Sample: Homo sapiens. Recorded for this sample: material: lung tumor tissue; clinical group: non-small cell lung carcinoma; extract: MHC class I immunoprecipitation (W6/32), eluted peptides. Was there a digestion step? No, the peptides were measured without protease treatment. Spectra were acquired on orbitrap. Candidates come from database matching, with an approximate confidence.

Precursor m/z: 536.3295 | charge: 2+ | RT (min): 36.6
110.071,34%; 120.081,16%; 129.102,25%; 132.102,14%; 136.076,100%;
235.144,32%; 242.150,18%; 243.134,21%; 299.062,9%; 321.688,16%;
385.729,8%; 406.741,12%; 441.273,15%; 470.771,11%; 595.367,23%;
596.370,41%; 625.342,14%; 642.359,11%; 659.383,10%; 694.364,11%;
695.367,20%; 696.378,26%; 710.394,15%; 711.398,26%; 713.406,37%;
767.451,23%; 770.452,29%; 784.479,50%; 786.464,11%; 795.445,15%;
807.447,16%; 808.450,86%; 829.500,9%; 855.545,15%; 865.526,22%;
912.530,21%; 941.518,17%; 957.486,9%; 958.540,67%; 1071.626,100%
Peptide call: KRLDEKLGI
Confidence: 0.90
Could also be: none close
Modifications: none | Elemental formula: C47H86N14O14 | Error: -0.3 ppm | Explained intensity: 8% | Bond coverage: 3 of 8 | Source protein: Protein PRRC2C (PRRC2C, Q9Y520) | Protein's organism: Homo sapiens
Identified fragments:
132.102 y1
642.359 b5
770.452 b6
385.729 b6^2
865.526 b7-H2O